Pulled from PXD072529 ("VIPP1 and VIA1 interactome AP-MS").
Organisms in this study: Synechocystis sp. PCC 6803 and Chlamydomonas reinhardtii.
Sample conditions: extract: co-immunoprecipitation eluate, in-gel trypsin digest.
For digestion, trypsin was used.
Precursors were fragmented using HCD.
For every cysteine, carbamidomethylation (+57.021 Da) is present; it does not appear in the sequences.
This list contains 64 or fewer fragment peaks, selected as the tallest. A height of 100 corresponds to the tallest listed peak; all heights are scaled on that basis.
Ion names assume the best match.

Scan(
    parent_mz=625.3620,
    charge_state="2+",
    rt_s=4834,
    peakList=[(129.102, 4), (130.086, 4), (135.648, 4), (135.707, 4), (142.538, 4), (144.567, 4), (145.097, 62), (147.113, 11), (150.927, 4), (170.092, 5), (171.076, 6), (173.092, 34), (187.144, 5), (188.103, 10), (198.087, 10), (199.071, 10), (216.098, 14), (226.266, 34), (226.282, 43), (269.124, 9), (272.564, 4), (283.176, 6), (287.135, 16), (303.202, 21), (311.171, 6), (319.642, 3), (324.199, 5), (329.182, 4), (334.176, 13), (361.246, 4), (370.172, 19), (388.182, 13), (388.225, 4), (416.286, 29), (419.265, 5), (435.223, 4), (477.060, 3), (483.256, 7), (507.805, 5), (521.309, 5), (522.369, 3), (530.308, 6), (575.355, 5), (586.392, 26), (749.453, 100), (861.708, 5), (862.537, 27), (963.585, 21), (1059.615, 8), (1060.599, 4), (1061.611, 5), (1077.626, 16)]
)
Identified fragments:
147.113,y1 +K
303.202,y3 +GV
416.286,y4 +I
586.392,y6 +GI
749.453,y7 +Y
862.537,y8 +I
963.585,y9 +T
1077.626,y10 +N
173.092,b2 +TA
287.135,b3 +N
388.182,b4 +T
129.102,y1-H2O
130.086,y1-NH3
1059.615,y10-H2O
1060.599,y10-NH3
530.308,y10-H2O^2+
269.124,b3-H2O
370.172,b4-H2O
483.256,b5-H2O
145.097,a2
188.103,int. NT-CO
198.087,int. NT-H2O
216.098,int. NT
311.171,int. NTI-H2O
329.182,int. NTI
334.176,int. IYG
435.223,int. TIYG
1061.611,y10-NH3 isotope
Possible peptides:
  TANTIYGIIGVK (prob. 0.99)
Modified residues: none
Chemical formula: C57H96N14O17
Intensity explained: 74%
Cleavages seen: 8 of 11
Source protein: Small ribosomal subunit protein uS3c (rps3, Q08365)